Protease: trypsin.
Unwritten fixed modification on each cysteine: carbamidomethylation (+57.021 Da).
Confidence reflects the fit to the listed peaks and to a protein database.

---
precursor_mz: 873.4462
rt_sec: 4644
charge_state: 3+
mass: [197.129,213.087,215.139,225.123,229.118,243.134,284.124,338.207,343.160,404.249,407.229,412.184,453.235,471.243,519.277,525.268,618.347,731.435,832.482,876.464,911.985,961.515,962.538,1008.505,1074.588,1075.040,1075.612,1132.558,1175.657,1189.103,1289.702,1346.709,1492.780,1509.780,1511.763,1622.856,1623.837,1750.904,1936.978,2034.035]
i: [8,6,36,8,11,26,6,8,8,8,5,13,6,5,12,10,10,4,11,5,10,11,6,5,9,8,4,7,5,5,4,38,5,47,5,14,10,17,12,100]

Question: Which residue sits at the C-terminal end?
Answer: Lysine (K)

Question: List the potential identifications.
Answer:
  ELLDNPDAGAIYGNTLETLVDKEK 0.99

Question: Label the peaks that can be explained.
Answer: 2034.035 = y19, 1509.780 = y13, 1346.709 = y12, 215.139 = a2, 243.134 = b2, 1750.904 = y16, 1622.856 = y14, 412.184 = int PDAGA, 519.277 = y4, 1936.978 = y18, 961.515 = y8, 229.118 = int LD, 832.482 = y7, 618.347 = y5, 525.268 = int PDAGAI, 1074.588 = y9, 404.249 = y3, 343.160 = int LDN, 338.207 = b3-H2O, 225.123 = b2-H2O, 453.235 = b4-H2O, 284.124 = int PDA, 213.087 = int PD, 471.243 = b4, 1175.657 = y10, 1008.505 = y19-H2O++, 1289.702 = y11, 731.435 = y6

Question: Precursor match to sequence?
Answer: With a calculated m/z of 873.4447, the error comes to +1.7 ppm.

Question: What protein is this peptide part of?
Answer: Major facilitator superfamily transporter (SMACR_06541, A0A8S8ZW62), residues 91 to 114.

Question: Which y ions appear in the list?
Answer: y3, y4, y5, y6, y7, y8, y9, y10, y11, y12, y13, y14, y16, y18 and y19.

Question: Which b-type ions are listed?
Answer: b2 and b4.